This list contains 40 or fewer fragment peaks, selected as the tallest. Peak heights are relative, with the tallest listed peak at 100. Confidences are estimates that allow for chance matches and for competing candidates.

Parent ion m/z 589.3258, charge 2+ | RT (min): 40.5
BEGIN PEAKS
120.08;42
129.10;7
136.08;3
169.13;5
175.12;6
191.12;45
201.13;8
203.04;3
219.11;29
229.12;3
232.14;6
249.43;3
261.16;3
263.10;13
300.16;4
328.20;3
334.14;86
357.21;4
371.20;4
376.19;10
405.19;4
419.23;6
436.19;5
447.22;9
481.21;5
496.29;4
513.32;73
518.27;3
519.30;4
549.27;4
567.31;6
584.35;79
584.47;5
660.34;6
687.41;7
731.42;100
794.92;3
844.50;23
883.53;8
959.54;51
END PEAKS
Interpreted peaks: y1 175.12; y2 232.14; y5 513.32; y6 584.35; y7 731.42; y8 844.50; y9 959.54; b2 219.11; b3 334.14; b4 447.22; y3-NH3 328.20; y5-NH3 496.29; a2 191.12; a4 419.23; internal DL-CO 201.13; internal DL 229.12; internal LF 261.16; internal FD 263.10; internal FDL 376.19; immonium F 120.08
Potential peptides:
1) AFDLFAPALGR: confident
Modified residues: none
Calculated monoisotopic mass: 1176.6291 Da
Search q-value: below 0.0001
Protein: Radical SAM protein (C3Y92_05060, A0A4P6HJK2)
Measured neutral mass: 1176.637 Da
Residues whose order the peaks leave open: A1-F2, P7-L9

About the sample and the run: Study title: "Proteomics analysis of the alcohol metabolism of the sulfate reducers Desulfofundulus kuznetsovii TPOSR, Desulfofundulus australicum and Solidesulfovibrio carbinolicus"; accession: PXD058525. Sample details: material: cells; genotype: wild type; treatment: electron donor: methanol; dose: 20 mM; medium: sulfate basal medium with cobalt and vitamin B12; time: mid-exponential phase. The proteins were cleaved with trypsin. Instrument: Orbitrap Exploris 480, HCD.